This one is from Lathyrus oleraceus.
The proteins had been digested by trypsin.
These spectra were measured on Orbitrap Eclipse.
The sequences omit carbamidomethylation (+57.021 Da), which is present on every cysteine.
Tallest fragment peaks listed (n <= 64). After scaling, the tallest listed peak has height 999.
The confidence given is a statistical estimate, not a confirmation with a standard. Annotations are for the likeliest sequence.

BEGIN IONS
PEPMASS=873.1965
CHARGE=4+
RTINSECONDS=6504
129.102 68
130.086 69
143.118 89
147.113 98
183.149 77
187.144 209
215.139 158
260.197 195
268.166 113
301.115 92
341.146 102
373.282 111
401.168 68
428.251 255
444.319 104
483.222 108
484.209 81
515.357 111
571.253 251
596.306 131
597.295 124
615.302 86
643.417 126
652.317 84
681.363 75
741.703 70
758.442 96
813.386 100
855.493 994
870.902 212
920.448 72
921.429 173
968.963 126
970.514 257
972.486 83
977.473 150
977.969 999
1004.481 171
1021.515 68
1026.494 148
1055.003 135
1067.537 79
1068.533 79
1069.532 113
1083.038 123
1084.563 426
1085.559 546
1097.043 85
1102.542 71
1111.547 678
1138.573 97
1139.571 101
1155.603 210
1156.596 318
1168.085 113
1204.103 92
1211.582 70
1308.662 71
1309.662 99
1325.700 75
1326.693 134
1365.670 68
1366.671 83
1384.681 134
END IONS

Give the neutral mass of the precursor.
Result 3488.757 Da; calc: (m/z − 1.00728) × 4.

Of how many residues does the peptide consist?
Length: 33 residues.

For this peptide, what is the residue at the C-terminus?
Lysine (K).

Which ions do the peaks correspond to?
147.113 → y1
260.197 → y2
373.282 → y3
187.144 → y3 2+
444.319 → y4
515.357 → y5
643.417 → y6
758.442 → y7
855.493 → y8
428.251 → y8 2+
970.514 → y9
1084.563 → y10
1155.603 → y11
1325.700 → y13
215.139 → b2
615.302 → b6
1384.681 → b12
920.448 → b17 2+
977.969 → b18 2+
652.317 → b18 3+
1026.494 → b19 2+
1083.038 → b20 2+
1111.547 → b21 2+
1168.085 → b22 2+
1366.671 → b26 2+
129.102 → y1-H2O
130.086 → y1-NH3
1067.537 → y10-NH3
1138.573 → y11-NH3
1308.662 → y13-NH3
597.295 → b6-H2O
968.963 → b18-H2O 2+
1102.542 → b21-H2O 2+
268.166 → internal PLG
301.115 → internal AND
341.146 → internal PDQ
401.168 → internal N[Deamidated]GLD
483.222 → internal PDQAA
571.253 → internal PGGPFD
596.306 → internal PDQAAI
1068.533 → y10-NH3 M+1
1085.559 → y10 M+1
1139.571 → y11-NH3 M+1
1309.662 → y13-NH3 M+1

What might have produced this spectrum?
ITN[Deamidated]GLDLEDKFHPGGPFDPLGLANDPDQAAILK [0.90]

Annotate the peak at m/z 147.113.
The peak at m/z 147.113 is the ion y1, which here means the last residue (K), charge 1+.